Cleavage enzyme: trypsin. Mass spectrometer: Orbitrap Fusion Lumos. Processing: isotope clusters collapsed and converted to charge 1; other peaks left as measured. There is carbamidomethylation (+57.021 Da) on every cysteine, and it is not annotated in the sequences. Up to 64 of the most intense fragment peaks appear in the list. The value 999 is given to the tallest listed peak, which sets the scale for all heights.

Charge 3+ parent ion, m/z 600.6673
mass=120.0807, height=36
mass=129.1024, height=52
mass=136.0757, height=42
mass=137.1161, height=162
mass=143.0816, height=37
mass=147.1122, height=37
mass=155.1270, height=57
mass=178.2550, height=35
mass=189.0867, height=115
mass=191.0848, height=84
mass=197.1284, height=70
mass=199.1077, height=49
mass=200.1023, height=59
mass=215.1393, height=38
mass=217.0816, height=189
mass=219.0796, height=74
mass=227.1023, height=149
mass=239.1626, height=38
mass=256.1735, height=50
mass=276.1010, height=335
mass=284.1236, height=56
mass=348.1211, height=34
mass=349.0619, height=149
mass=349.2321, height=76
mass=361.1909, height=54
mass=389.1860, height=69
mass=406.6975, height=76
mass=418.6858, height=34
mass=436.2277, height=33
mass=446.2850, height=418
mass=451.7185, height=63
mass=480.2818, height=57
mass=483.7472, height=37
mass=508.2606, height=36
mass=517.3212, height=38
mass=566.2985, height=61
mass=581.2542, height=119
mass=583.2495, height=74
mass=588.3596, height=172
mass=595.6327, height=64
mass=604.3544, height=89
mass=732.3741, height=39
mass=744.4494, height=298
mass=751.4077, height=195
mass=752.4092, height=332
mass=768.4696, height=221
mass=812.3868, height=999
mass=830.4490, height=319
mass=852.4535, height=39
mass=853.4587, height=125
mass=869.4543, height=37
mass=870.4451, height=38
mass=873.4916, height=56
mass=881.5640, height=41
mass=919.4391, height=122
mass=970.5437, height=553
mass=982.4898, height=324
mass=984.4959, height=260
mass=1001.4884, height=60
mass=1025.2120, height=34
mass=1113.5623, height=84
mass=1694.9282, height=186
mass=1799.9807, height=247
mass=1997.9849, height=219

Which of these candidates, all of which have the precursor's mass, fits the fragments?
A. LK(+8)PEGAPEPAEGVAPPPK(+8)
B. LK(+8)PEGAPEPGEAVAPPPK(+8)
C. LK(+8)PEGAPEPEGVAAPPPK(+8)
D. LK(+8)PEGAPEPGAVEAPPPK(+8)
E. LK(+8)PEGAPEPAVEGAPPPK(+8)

Best fit: C
Match counts for b and y ions: 8 for A, 9 for B, 11 for C, 8 for D and 8 for E.

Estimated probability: 99%
Explained peaks: 137.12 [y1-H2O], 155.13 [y1], 284.12 [int(PEG)], 349.23 [y3], 446.29 [y4], 517.32 [y5], 581.25 [int(PEGAPE)], 588.36 [y6], 604.35 [b6], 744.45 [y8], 830.45 [b8], 873.49 [y9], 970.54 [y10], 1113.56 [b11], 1799.98 [p]